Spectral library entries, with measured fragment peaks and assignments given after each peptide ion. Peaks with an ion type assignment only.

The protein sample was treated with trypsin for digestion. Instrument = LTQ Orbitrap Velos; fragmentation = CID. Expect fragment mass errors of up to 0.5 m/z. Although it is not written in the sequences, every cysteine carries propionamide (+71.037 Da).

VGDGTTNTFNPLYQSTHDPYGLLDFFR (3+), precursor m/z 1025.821
```text
469.36, 17 "y3"
784.56, 12 "y13^2"
848.66, 11 "y14^2"
930.13, 38 "y15^2"
975.21, 32 "b18^2"
992.87, 17 "y26^3"
1035.30, 17 "y17^2"
1092.29, 82 "y18^2"
1127.65, 65 "y9"
1128.72, 44 "y9 M+1"
1165.94, 100 "y19^2"
1216.46, 56 "y20^2"
1242.73, 14 "y10"
1243.74, 10 "y10 M+1"
1273.42, 82 "y21^2"
1323.97, 72 "y22^2"
1403.07, 17 "y24^2"
```
Confidence: 99%

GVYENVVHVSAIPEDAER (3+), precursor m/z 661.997
```text
358.67, 19 "y6^2"
415.38, 4 "y7^2"
490.40, 2 "y4"
534.02, 2 "b10-H2O^2"
542.99, 2 "b10^2"
569.46, 26 "b11-H2O^2"
578.39, 19 "b11^2"
610.11, 7 "y16^3"
612.42, 2 "y11^2"
619.40, 3 "y5"
626.01, 4 "b12-H2O^2"
634.99, 66 "b12^2"
645.34, 5 "b6-NH3"
716.40, 100 "y6"
717.35, 19 "y6 M+1"
768.46, 4 "y14^2"
829.52, 4 "y7"
833.11, 5 "y15^2"
900.53, 2 "y8"
914.68, 14 "y16^2"
1155.58, 24 "b11"
1156.62, 9 "b11 M+1"
1268.79, 10 "b12"
1269.81, 5 "b12 M+1"
```
Confidence: 99%

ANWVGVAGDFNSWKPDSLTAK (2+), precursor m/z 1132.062
```text
511.25, 10 "b5-NH3"
519.34, 31 "y5"
610.42, 17 "b6-NH3"
681.39, 22 "b7-NH3"
731.40, 100 "y7"
732.37, 29 "y7 M+1"
819.15, 13 "y15^2"
859.50, 53 "y8"
868.36, 10 "y16^2"
870.43, 9 "b9"
888.11, 13 "y17-H2O^2"
897.15, 49 "y17^2"
946.69, 38 "y18^2"
1039.75, 40 "y19^2"
1045.70, 16 "y9"
1246.69, 17 "y11"
1247.55, 10 "y11 M+1"
1386.65, 9 "b13-H2O"
1387.64, 15 "b13-NH3"
1393.72, 65 "y12"
1394.78, 23 "y12 M+1"
1404.73, 14 "b13"
1508.74, 14 "y13"
1509.82, 10 "y13 M+1"
1532.87, 12 "b14"
1533.80, 10 "b14 M+1"
1547.85, 10 "y14-H2O"
1565.77, 83 "y14"
1566.74, 45 "y14 M+1"
1619.87, 14 "y15-NH3"
1636.77, 80 "y15"
1637.80, 49 "y15 M+1"
1744.83, 41 "b16"
1745.88, 28 "b16 M+1"
1792.85, 49 "y17"
1793.93, 33 "y17 M+1"
```
Confidence: 99%

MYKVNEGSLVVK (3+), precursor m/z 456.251
```text
267.10, 4 "a2"
440.41, 40 "y4-H2O"
537.00, 22 "y10^2"
602.48, 6 "y6"
609.63, 8 "y11-H2O^2"
618.56, 100 "y11^2"
```
Confidence: 99%

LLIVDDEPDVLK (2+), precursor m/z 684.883
```text
227.10, 20 "b2"
260.15, 9 "y2"
340.25, 23 "b3"
439.28, 14 "b4"
554.40, 15 "b5"
555.33, 6 "b5 M+1"
571.64, 67 "y10^2"
628.53, 10 "y11^2"
676.08, 18 "precursor-H2O^2"
700.44, 12 "y6"
815.44, 21 "y7"
816.46, 8 "y7 M+1"
930.48, 98 "y8"
931.48, 43 "y8 M+1"
1029.54, 100 "y9"
1030.54, 44 "y9 M+1"
1109.56, 13 "b10"
1110.64, 9 "b10 M+1"
1142.63, 50 "y10"
1143.63, 33 "y10 M+1"
1222.77, 7 "b11"
```
Confidence: 99%